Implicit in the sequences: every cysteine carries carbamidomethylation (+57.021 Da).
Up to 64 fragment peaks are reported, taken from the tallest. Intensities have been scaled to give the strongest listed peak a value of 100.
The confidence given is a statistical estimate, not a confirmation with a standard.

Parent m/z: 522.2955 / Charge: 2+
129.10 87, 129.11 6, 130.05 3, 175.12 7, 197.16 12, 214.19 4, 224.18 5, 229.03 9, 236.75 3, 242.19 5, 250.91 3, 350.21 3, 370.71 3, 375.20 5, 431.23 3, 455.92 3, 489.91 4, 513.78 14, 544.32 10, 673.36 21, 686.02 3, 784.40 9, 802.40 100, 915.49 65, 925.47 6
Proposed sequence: KIEELQQR
How sure: high
Precursor error: -0.6 ppm; Share of listed intensity explained: 63%; Backbone bonds with an ion: 6 of 7; Protein's organism: Homo sapiens; Observed mass: 1042.576 Da
Assignments:
y1+: 175.12
y3+: 431.23
y4+: 544.32
y5+: 673.36
y6+: 802.40
y7+: 915.49
b2+: 242.19
y6-H2O+: 784.40
b2-H2O+: 224.18
a2+: 214.19
parent-NH3++: 513.78
imm(R): 129.11

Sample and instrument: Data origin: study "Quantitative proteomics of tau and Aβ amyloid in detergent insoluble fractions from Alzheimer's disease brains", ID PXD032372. The sample under study is from Homo sapiens. Recorded for this sample: material: frontal cortex; clinical group: Alzheimer's disease. Digestion was done with Lys-N. MS/MS on Orbitrap Eclipse, fragmentation by HCD.